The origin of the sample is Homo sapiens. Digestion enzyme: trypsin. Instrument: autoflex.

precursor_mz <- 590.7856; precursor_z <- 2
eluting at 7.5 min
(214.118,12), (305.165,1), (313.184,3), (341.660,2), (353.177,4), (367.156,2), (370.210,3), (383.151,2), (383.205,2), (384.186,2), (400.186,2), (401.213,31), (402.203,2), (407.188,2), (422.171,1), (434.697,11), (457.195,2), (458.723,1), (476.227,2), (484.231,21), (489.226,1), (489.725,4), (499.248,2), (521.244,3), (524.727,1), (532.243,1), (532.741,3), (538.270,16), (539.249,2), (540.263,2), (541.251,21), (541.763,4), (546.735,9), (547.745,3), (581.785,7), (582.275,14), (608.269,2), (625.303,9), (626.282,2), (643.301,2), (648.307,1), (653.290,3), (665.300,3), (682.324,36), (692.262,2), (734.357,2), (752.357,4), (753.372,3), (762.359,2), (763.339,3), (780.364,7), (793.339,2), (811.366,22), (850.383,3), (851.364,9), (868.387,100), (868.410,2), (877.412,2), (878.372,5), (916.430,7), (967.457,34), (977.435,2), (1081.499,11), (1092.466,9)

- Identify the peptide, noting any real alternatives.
  VNVGEGSHPER (secure)

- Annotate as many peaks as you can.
  214.118	b2
313.184	b3
353.177	b4-NH3
370.210	b4
383.205	y3-H2O
384.186	y3-NH3
401.213	y3
434.697	y8(2+)
484.231	y9(2+)
499.248	b5
521.244	y4-NH3
532.243	y10-H2O(2+)
532.741	y10-NH3(2+)
538.270	y4
539.249	b6-NH3
541.251	y10(2+)
581.785	parent-H2O(2+)
582.275	parent-NH3(2+)
625.303	y5
626.282	b7-NH3
643.301	b7
665.300	y6-NH3
682.324	y6
763.339	b8-NH3
780.364	b8
811.366	y7
850.383	y8-H2O
851.364	y8-NH3
868.387	y8
877.412	b9
967.457	y9
1081.499	y10